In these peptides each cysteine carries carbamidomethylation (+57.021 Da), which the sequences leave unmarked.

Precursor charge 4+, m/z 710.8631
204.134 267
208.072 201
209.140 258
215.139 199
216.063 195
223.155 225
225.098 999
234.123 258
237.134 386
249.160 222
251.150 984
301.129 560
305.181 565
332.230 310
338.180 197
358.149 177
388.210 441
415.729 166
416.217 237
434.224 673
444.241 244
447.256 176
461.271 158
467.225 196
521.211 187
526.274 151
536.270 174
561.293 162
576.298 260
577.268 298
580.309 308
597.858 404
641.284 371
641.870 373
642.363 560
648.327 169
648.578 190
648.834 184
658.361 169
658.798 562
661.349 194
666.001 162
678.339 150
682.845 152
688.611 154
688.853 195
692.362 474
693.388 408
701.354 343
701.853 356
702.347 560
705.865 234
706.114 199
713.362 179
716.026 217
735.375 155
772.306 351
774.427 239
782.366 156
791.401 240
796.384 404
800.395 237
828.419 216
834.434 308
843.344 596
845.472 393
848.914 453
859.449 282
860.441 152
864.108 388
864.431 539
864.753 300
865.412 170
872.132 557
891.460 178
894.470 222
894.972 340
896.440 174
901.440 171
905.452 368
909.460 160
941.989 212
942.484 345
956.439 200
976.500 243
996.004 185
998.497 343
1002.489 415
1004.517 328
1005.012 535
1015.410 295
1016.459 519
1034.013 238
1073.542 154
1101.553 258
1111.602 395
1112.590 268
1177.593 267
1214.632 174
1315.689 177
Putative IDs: no peptide assigned
Observed mass: 2839.423 Da

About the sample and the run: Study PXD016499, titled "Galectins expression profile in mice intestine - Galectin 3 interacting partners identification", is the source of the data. The sample material stems from Mus musculus. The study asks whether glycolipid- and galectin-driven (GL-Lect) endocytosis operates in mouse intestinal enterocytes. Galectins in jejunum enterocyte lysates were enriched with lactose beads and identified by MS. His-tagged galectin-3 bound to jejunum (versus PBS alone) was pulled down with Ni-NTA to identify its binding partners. Sample conditions: strain: C57BL/6; material: jejunum enterocytes. The enzyme used for digestion was trypsin. Frag. method: HCD.